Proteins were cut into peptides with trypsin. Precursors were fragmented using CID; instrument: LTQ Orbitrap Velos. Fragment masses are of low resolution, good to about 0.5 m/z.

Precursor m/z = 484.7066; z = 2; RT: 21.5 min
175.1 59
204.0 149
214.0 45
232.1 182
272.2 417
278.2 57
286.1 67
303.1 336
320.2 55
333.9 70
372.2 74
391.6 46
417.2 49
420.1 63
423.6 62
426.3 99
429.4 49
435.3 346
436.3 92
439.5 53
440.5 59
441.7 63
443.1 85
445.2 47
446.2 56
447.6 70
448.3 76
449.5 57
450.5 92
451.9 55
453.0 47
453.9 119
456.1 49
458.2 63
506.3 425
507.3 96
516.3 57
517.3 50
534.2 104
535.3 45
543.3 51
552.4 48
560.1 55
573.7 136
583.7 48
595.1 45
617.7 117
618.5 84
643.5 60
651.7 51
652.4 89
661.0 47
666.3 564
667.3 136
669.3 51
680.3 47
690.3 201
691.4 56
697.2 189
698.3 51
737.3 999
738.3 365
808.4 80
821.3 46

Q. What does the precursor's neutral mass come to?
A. Result 967.399 Da; calc: (m/z − 1.00728) × 2.

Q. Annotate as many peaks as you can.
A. y1 +R 175.1 | y2 +P 272.2 | y3 +Y 435.3 | y4 +A 506.3 | y5 +C[+57.0215] 666.3 | y6 +A 737.3 | y7 +A 808.4 | b2 +C[+57.0215]A 232.1 | b3 +A 303.1 | b5 +C[+57.0215]A 534.2 | b6 +Y 697.2 | y3-H2O 417.2 | b2-H2O 214.0 | b4-H2O 445.2 | b5-H2O 516.3 | a2 204.0 | a6 669.3 | y3 13C 436.3 | y4 13C 507.3 | b5 13C 535.3 | y5 13C 667.3 | b6 13C 698.3 | y6 13C 738.3

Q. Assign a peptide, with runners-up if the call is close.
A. C[+57.0215]AAC[+57.0215]AYPR
Probability: 0.99

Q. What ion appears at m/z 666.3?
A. The ion observed at m/z 666.3 is y5. It represents the last 5 residues (CAYPR), charge 1+.

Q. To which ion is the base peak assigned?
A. m/z 737.3 represents y6, namely the last 6 residues (ACAYPR), charge 1+.